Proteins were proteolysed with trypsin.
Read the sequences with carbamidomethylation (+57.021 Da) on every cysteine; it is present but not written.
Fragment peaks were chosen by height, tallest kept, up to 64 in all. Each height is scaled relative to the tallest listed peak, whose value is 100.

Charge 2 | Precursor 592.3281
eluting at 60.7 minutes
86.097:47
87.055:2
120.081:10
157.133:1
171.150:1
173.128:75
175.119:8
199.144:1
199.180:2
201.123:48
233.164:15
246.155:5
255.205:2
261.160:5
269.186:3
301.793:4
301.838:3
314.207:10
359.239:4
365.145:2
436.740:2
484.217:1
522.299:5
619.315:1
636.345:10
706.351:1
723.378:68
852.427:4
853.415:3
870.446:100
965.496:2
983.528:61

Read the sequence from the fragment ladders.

A precursor at m/z 592.3281 with charge 2+ means a neutral mass of 1182.642 Da.

y ladder (C-terminus first), start = water + proton (19.018):
y1 175.119: +156.101 = R
y2 246.155: +71.036 = A
y3 359.239: +113.084 = L/I
y4 522.299: +163.060 = Y
y5 636.345: +114.046 = N
y6 723.378: +87.033 = S
y7 870.446: +147.068 = F
y8 983.528: +113.082 = L/I
From the final y ion to the full peptide (MH+): 200.12 = a gap that fits L/I + S, or T + V (order open)

b ladder (N-terminus first), start = proton (1.007):
b2 201.123: +200.116 = a gap that fits L/I + S, or T + V (order open)
b3 314.207: +113.084 = L/I

That gives {200.116}LFSNYLAR; these steps do not settle the rest. L stands for leucine or isoleucine, which have the same mass.

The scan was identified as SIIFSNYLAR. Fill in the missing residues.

Gap 200.116 -> SI (200.116)
Calculated mass 1182.640 Da; observed 1182.642 Da.

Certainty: 99%
Assigned peaks: immonium L/I 86.097; immonium N 87.055; immonium F 120.081; a2 173.128; y1 175.119; b2 201.123; IF-28 internal 233.164; y2 246.155; IF internal 261.160; b3 314.207; y3 359.239; SNY internal 365.145; y4 522.299; y5-17 619.315; y5 636.345; y6-17 706.351; y6 723.378; y7-18 852.427; y7-17 853.415; y7 870.446; y8 983.528